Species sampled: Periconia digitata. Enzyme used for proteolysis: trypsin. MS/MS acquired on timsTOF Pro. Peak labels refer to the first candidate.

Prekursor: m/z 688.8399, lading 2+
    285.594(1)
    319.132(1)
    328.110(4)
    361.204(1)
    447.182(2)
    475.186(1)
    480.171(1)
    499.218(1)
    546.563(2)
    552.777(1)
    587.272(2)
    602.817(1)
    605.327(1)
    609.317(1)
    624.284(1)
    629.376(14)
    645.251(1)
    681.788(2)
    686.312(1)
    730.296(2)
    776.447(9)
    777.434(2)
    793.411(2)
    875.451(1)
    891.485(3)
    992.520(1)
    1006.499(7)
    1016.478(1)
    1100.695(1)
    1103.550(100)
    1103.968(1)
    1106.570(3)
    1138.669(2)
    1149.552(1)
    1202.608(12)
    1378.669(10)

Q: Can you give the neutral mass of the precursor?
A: That works out to 1375.665 Da: (m/z − 1.00728) × 2.

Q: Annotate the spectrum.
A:
328.110,int(PDD)
629.376,y(5)
730.296,b(7)-18
776.447,y(6)
891.485,y(7)
1006.499,y(8)
1103.550,y(9)
1202.608,y(10)

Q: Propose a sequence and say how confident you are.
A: SSVPDDFPIMLR, 99%

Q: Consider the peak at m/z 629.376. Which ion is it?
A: What appears at m/z 629.376 is y(5), namely the last 5 residues (PIMLR), charge 1+.

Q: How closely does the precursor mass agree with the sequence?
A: Compared with the calculated m/z (688.8476), the error amounts to -11.1 ppm.

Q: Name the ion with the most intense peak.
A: Assignment for m/z 1103.550: y(9), i.e. the last 9 residues (PDDFPIMLR), charge 1+.